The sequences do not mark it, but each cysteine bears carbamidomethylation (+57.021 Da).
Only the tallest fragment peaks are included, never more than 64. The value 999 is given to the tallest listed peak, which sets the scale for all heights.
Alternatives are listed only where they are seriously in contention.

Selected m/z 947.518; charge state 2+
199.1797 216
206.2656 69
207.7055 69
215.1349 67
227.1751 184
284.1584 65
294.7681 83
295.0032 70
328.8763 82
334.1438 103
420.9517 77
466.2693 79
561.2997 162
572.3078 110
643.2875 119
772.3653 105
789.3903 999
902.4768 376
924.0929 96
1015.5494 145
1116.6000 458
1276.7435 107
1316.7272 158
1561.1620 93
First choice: LIYSTSITLLPMSNNVK
Certainty: probable
Alternative assignments: -
Modifications: none | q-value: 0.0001 | Protein: NADH-ubiquinone oxidoreductase chain 2 (MT-ND2, P03891) | Protein's organism: Homo sapiens | Observed mass: 1893.021 Da | Stretches of unproven order: Y3-T5, S6-I7, P11-M12, S13-K17
Matched peaks: a2 (199.1797) | b2 (227.1751) | y5 (561.2997) | internal PMSNNV (643.2875) | y7-NH3 (772.3653) | y7 (789.3903) | y8 (902.4768) | y9 (1015.5494) | y10 (1116.6000) | y12 (1316.7272)

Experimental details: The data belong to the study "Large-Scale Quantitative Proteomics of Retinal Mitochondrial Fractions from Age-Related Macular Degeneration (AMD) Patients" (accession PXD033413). Taxonomy: Homo sapiens. Sample conditions: material: retinal pigment epithelium, organelle-enriched fraction; clinical group: no AMD (Minnesota Grading System stage 1). Enzymatic digestion was performed using trypsin. The instrument in this experiment was Orbitrap Fusion Lumos.